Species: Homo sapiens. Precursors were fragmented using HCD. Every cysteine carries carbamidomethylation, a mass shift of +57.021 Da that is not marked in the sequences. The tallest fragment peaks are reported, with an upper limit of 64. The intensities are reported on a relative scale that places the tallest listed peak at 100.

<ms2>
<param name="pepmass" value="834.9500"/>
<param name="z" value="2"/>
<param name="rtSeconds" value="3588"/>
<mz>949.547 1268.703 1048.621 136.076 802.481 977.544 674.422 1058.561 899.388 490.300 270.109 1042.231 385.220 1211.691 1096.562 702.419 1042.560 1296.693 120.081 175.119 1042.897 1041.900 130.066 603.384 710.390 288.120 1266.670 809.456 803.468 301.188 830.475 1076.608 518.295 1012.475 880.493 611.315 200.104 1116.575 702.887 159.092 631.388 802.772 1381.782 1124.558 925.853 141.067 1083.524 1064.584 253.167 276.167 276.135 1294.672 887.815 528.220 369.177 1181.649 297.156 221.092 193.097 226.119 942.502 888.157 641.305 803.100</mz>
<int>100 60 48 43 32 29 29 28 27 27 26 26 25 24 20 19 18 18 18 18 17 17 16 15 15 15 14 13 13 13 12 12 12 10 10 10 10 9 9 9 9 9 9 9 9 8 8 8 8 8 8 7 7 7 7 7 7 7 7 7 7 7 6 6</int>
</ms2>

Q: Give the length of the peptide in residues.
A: 15 residues long.

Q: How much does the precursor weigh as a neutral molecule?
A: 1667.885 Da [(m/z − 1.00728) × 2].

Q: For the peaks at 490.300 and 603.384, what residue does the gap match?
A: The difference is 113.084, which corresponds to leucine or isoleucine (L/I), residue mass 113.084.

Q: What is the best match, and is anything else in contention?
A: ASELGYVFQAITLTR - 99%

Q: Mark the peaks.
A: imm(F) (120.081); imm(Y) (136.076); b2-H2O (141.067); y1 (175.119); int(GY-CO) (193.097); int(QA) (200.104); int(GY) (221.092); b3-H2O (270.109); int(FQ) (276.135); y2 (276.167); b3 (288.120); y4 (490.300); y5 (603.384); y6 (674.422); y7 (802.481); y8 (949.547); y9 (1048.621); y10 (1211.691); y11 (1268.703); y12 (1381.782)

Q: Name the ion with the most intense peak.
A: The peak at m/z 949.547 comes from y8, that is, the last 8 residues (FQAITLTR), charge 1+.

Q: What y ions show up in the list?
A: y1, y2, y4, y5, y6, y7, y8, y9, y10, y11 and y12.

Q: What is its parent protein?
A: Uroporphyrinogen decarboxylase (UROD, P06132), residues 128 to 142.